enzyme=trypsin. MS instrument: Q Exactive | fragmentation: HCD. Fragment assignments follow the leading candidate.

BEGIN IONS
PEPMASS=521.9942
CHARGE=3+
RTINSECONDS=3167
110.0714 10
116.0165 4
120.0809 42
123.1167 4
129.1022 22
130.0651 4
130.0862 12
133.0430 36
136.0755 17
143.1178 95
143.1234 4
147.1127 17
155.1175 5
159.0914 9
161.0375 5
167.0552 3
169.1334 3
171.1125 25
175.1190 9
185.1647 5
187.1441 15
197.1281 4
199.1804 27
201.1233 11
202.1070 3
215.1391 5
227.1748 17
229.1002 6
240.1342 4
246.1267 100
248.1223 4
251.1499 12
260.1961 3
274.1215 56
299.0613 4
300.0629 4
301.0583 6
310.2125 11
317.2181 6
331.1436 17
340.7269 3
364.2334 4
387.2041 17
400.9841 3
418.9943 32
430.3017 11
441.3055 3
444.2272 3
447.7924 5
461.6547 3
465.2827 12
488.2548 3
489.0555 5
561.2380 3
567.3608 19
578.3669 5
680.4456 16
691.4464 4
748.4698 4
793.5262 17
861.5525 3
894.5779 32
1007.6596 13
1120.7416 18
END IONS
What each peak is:
  147.1127 y1 +K
  260.1961 y2 +I
  317.2181 y3 +G
  430.3017 y4 +L
  567.3608 y5 +H
  680.4456 y6 +L
  340.7269 y6^2
  793.5262 y7 +L
  894.5779 y8 +T
  447.7924 y8^2
  1007.6596 y9 +L
  1120.7416 y10 +L
  171.1125 b2 +AV
  331.1436 b3 +C(cam)
  444.2272 b4 +I
  129.1022 y1-18
  130.0862 y1-17
  143.1178 a2
  364.2334 int(LLH)
  387.2041 int(C(cam)IL)
  441.3055 int(ILLT)
  465.2827 int(TLLH)
  110.0714 imm(H)
  133.0430 imm(C(cam))
Best hit: AVC(cam)ILLTLLHLGIK
Estimated probability: 99%
Modified residues: carbamidomethylation on C3; Elemental formula: C73H130N18O17S; Precursor mass error: +1.6 ppm; Residues whose order the peaks leave open: A1-V2